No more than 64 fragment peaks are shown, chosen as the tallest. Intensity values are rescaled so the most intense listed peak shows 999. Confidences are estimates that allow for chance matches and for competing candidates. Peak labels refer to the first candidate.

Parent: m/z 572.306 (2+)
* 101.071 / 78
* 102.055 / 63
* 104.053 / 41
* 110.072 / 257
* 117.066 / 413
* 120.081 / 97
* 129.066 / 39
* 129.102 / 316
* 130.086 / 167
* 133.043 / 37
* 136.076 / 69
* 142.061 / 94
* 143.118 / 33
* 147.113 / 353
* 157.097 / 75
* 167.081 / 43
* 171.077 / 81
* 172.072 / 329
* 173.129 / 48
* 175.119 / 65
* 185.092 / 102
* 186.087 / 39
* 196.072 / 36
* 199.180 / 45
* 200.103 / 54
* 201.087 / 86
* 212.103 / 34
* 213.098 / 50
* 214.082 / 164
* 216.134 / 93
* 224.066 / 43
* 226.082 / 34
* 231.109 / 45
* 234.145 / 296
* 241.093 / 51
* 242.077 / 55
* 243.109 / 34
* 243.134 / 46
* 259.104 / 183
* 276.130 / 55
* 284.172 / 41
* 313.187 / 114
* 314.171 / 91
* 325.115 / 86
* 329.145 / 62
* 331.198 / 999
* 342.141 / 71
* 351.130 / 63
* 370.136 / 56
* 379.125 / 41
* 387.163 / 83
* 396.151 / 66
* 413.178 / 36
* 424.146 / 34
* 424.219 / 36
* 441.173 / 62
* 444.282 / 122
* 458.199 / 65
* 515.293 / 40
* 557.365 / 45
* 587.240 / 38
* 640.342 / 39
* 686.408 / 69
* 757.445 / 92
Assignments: 147.113 is y1, 234.145 is y2, 331.198 is y3, 444.282 is y4, 557.365 is y5, 686.408 is y6, 757.445 is y7, 259.104 is b2, 387.163 is b3, 458.199 is b4, 587.240 is b5, 129.102 is y1-H2O, 130.086 is y1-NH3, 216.134 is y2-H2O, 313.187 is y3-H2O, 314.171 is y3-NH3, 241.093 is b2-H2O, 242.077 is b2-NH3, 370.136 is b3-NH3, 441.173 is b4-NH3, 117.066 is a1, 231.109 is a2, 157.097 is int. PS-CO, 167.081 is int. PS-H2O, 185.092 is int. PS, 200.103 is int. QA, 201.087 is int. AE, 243.109 is int. NQ, 243.134 is int. EL, 329.145 is int. QAE, 101.071 is imm(Q), 102.055 is imm(E)
ID: [+57.0215]-SNQAELLPSK
Certainty: leaning

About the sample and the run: Taxonomy: Rattus norvegicus. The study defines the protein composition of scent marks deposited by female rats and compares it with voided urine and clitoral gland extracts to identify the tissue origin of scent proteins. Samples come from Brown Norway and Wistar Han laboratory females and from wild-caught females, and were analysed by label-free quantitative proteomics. The sample: method: nanoLC-MS/MS, data-dependent acquisition, label-free. Cleavage enzyme: trypsin.